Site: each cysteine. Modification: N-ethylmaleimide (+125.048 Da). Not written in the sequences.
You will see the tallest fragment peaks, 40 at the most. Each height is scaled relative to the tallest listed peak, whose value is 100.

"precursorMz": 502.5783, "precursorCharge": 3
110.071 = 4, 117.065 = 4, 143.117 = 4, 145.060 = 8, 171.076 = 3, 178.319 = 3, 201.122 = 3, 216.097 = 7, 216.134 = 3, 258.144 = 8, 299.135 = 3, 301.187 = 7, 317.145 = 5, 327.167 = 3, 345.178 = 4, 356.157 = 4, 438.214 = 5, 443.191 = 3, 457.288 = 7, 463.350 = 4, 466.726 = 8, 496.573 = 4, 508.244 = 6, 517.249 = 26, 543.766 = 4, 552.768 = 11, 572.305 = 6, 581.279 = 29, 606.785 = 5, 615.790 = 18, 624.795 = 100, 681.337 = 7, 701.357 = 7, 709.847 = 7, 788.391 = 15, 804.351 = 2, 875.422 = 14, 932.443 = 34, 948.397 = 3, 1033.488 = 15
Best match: SGISGATGSSEDRPGK (very high, 99%)
Modified residues: none
Chemical formula: C59H100N20O26
Mass error: +0.9 ppm
Matched intensity: 89%
Backbone bonds with an ion: 12 of 15
Order taken from the database: E11-D12, P14-K16
Peaks accounted for: 117.07: a2; 145.06: b2; 201.12: internal-IS; 216.10: internal-SGA; 258.14: b3; 301.19: y3; 317.15: internal-SGAT; 327.17: b4-H2O; 345.18: b4; 438.21: y8²⁺; 457.29: y4; 466.73: y9²⁺; 496.57: p-H2O³⁺; 508.24: y10-H2O²⁺; 517.25: y10²⁺; 543.77: y11-H2O²⁺; 552.77: y11²⁺; 581.28: y12²⁺; 615.79: y13-H2O²⁺; 624.80: y13²⁺; 681.34: y14²⁺; 701.36: y6; 709.85: y15²⁺; 788.39: y7; 875.42: y8; 932.44: y9; 1033.49: y10

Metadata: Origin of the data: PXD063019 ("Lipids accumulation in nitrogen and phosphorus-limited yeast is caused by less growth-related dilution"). Organisms in this study: Yarrowia lipolytica and Rhodotorula toruloides. Sample conditions: strain: IFO0880; material: cells; method: label-free data-dependent acquisition, Orbitrap Fusion Lumos. Cleaved with trypsin. Peptide fragmentation: HCD.